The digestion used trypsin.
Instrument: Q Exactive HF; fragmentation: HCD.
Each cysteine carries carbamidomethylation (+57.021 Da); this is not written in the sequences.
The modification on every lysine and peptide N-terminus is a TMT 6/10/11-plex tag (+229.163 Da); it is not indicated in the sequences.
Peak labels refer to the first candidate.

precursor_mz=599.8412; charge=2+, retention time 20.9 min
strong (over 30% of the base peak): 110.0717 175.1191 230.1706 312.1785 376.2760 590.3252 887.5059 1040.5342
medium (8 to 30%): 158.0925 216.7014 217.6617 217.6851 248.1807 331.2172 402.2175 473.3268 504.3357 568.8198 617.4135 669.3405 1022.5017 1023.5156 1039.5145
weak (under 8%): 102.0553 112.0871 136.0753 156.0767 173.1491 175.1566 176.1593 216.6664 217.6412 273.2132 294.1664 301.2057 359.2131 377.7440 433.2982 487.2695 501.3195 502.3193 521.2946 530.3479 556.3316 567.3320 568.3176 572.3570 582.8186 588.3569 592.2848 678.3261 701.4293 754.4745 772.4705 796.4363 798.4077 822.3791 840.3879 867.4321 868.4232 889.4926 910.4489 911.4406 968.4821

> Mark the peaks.
- imm H, 110.07
- imm R-17, 112.09
- y1-17, 158.09
- y1, 175.12
- tag ion, 230.17
- a1, 273.21
- y2-18, 294.17
- b1, 301.21
- y2, 312.18
- a3, 473.33
- b3, 501.32
- b4, 588.36
- b5, 701.43
- b6-18, 754.47
- b6, 772.47
- b7, 887.51

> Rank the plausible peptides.
ASLSLADHR
Est. probability: 99%

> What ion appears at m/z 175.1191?
Ion: y1. m/z: 175.1191. Corresponds to the last residue (R), charge 1+.

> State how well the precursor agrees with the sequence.
A theoretical m/z of 599.8407 puts the error at +0.8 ppm.